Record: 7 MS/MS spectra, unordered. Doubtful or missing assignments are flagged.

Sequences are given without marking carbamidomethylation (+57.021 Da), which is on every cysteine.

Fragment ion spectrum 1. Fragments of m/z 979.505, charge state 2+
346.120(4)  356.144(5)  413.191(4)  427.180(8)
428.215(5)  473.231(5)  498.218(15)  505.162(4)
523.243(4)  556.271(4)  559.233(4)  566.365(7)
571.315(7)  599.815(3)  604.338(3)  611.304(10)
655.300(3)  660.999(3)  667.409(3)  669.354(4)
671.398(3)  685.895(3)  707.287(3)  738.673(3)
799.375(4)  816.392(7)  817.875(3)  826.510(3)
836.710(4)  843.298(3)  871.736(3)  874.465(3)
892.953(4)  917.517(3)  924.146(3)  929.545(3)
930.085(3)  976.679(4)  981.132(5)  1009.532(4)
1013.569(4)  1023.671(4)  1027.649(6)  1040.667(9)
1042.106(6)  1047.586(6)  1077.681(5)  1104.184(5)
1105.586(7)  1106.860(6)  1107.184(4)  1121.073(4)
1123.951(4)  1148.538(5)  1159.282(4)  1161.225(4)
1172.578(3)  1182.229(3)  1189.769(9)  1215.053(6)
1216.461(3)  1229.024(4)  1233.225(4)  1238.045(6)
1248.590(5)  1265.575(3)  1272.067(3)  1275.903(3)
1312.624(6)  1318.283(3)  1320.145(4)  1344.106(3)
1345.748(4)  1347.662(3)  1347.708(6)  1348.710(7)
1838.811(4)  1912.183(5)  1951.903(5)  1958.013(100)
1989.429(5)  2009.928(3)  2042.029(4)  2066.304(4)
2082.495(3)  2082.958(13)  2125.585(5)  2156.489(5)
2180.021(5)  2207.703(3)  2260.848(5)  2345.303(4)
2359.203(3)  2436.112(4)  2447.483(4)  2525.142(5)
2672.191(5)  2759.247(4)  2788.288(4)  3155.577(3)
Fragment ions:
y8 1047.586
y10 +YH 1347.708
b3 +[Delta:H(2)C(2)]-EAE 356.144
b4 +A 427.180
b5 +A 498.218
b6 +I 611.304
precursor 1958.013
y10 M+1 1348.710
Candidates:
1) [Delta:H(2)C(2)]-EAEAAIYHLQLFEELR (very low)

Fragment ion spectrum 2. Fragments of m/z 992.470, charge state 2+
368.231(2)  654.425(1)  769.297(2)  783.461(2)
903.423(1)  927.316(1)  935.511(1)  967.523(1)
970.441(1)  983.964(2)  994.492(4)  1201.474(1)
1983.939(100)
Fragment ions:
y6 654.425
y7 +E 783.461
b7 769.297
b11 1201.474
y3-NH3 368.231
precursor-NH3(2+) 983.964
precursor 1983.939
Candidates:
1) STQDLSDVSMDEVGIPLR with a sodium ion in place of a proton (+21.982 Da) (unlocalised) (low)

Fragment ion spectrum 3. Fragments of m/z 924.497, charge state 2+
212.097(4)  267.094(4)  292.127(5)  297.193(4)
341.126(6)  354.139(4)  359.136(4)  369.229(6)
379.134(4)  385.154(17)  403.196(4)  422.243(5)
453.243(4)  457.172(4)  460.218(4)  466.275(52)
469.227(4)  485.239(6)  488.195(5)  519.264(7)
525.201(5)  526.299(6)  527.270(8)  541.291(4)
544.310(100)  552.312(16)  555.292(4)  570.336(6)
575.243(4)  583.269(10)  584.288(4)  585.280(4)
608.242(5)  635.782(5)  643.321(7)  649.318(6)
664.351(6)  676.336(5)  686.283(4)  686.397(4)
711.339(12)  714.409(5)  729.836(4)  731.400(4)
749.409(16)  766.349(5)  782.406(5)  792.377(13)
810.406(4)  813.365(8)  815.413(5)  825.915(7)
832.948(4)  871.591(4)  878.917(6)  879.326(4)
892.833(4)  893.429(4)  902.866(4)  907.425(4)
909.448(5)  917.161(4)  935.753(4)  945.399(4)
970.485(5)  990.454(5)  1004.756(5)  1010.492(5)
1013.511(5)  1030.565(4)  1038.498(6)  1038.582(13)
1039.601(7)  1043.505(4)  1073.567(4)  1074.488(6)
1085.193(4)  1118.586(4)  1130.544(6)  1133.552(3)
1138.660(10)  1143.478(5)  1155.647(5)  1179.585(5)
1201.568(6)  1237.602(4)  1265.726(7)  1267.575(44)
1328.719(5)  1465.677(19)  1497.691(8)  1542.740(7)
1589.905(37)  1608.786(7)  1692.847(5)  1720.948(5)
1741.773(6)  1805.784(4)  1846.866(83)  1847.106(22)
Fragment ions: -
Candidates: not identified

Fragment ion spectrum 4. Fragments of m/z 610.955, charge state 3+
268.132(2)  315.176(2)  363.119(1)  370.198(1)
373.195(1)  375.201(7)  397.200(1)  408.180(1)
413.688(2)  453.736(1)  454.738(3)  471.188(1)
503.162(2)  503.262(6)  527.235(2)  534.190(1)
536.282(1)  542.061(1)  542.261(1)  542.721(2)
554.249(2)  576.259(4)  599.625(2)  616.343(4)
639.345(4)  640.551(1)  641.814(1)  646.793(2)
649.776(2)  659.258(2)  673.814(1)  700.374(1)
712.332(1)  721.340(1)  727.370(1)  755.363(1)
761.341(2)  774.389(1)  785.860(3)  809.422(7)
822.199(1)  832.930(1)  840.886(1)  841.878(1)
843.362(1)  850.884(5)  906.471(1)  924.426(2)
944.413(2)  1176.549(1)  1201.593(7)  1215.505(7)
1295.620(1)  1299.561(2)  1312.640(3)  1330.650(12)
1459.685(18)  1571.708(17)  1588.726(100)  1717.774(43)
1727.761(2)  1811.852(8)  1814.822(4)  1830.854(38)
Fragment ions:
y3 +AER 375.201
y4 +Q 503.262
y5 +L 616.343
y6(2+) +Q[Deamidated] 373.195
y10 1201.593
y11 +E 1330.650
y12 +E 1459.685
y13 +E 1588.726
y14 +E 1717.774
b10 1215.505
y6-H2O 727.370
y11-H2O 1312.640
y12-H2O(2+) 721.340
y13-NH3 1571.708
y13-H2O(2+) 785.860
y14-NH3(2+) 850.884
precursor 1830.854
int. EEED 503.162
Candidates:
1) LEEEEDRGQQ[Deamidated]LQAER (moderate)
2) LEEEEDRGQ[Deamidated]QLQAER (very low)
Too few site-determining ions to place the modification firmly.

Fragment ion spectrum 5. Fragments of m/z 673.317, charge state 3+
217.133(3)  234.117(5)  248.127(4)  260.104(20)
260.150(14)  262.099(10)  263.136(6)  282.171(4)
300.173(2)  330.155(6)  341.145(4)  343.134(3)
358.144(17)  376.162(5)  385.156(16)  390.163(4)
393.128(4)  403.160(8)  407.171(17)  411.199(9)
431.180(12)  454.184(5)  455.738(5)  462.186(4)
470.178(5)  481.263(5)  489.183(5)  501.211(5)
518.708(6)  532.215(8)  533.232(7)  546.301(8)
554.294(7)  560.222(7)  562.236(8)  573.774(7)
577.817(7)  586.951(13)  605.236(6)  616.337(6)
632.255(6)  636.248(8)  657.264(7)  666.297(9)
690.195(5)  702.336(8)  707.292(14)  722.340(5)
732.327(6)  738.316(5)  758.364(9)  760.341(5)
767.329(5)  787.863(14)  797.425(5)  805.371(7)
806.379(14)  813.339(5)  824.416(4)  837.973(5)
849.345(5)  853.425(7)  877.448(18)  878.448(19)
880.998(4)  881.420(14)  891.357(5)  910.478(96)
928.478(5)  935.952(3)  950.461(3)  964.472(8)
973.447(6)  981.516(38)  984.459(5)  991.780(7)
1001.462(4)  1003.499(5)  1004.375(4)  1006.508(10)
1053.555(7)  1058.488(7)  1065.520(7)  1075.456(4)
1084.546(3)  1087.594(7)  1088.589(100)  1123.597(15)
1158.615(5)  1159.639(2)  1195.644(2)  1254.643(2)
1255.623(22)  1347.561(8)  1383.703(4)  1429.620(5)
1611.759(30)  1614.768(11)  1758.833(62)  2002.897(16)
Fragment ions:
y8 797.425
y9 +P[Oxidation] 910.478
y9(2+) 455.738
y10 +A 981.516
y12 +AA 1123.597
y13 +M 1254.643
y16 +PME 1611.759
y16(2+) 806.379
y17 +F 1758.833
y17(3+) 586.951
b2 +MQ 260.104
b3 +F 407.171
y10-NH3 964.472
int. PME 358.144
int. PMEM 489.183
int. PMEMA 560.222
Candidates:
1) MQFPMEMAAAP[Oxidation]GRP[Oxidation]GPP[Oxidation]GK (very low)

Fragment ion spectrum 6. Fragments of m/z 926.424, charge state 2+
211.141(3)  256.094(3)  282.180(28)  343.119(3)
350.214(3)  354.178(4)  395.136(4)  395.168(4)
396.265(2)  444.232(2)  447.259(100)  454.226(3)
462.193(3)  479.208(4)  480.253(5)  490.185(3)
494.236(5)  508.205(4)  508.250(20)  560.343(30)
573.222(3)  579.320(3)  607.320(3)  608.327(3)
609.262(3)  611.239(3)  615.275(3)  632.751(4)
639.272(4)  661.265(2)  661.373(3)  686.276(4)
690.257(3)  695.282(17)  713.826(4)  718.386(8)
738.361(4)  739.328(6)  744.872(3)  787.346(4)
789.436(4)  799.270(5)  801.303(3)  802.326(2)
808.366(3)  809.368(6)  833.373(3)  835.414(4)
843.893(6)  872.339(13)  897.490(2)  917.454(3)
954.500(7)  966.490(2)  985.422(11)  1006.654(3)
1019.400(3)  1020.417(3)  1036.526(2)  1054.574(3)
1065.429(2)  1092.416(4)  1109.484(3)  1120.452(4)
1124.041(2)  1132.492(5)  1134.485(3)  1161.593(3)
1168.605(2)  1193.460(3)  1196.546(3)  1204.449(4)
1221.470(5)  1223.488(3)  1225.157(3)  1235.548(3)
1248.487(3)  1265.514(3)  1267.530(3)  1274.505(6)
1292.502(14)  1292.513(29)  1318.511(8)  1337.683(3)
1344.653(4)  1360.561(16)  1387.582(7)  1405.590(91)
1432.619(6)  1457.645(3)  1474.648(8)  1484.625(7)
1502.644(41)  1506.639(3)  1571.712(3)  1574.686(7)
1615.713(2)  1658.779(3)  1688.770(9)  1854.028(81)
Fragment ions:
y3 +LAF 350.214
y4 +P 447.259
y5 +L 560.343
y8 +HEA 897.490
y9 +G 954.500
y12 +CMV 1344.653
b5 508.205
b7 +CM 799.270
b10 +VGH 1092.416
b11 +E 1221.470
b11(2+) 611.239
b12 +A 1292.502
b13 +L 1405.590
b14 +P 1502.644
b15 +L 1615.713
b15(2+) 808.366
b16(2+) +A 843.893
b3-H2O 256.094
b5-H2O 490.185
b12-H2O 1274.505
b13-H2O 1387.582
b14-H2O 1484.625
a14 1474.648
int. ALP 282.180
int. FSC 395.136
int. GHEA 395.168
Candidates:
1) GDTFSCMVGHEALPLAF (very high)
Formula: C82H122N20O25S2 | Specificity: one end was not made by the enzyme

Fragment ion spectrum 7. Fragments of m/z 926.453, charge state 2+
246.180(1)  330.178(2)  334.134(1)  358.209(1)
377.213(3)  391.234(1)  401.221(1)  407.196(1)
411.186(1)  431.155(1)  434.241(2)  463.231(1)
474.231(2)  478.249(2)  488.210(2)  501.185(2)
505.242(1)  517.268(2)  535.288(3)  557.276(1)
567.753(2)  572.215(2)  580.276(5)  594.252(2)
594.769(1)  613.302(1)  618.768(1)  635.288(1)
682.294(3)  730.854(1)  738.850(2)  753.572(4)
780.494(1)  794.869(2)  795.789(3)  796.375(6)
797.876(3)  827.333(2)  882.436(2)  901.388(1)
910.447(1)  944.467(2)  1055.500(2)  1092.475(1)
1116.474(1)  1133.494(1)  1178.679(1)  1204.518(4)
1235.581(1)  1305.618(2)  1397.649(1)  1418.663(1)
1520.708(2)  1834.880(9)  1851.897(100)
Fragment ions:
y2 +VK 246.180
y4 +GM 434.241
y5 +T 535.288
y13 1305.618
y15 +SQ 1520.708
y16(2+) +A 796.375
b11 1133.494
b12 +A 1204.518
b14 +LT 1418.663
y9-H2O(2+) 463.231
b4-H2O 401.221
b11-NH3 1116.474
precursor 1851.897
Candidates:
1) IFASQASGFSDALTGMVK, carrying a sodium ion in place of a proton (+21.982 Da) at an undetermined site (low)

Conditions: The sample material stems from Homo sapiens. Tissue ground in liquid nitrogen, lysed in Triton X-100 buffer with protease inhibitors, acetone precipitated, trypsin digested, reduced and alkylated, desalted on Strata X SPE; Khib peptide enrichment for the modification analysis; timsTOF Pro LC-MS/MS. The digesting enzyme was trypsin. Mass spectrometer used: timsTOF Pro. Fragment m/z values are singly charged equivalents where a charge could be assigned, and as recorded otherwise.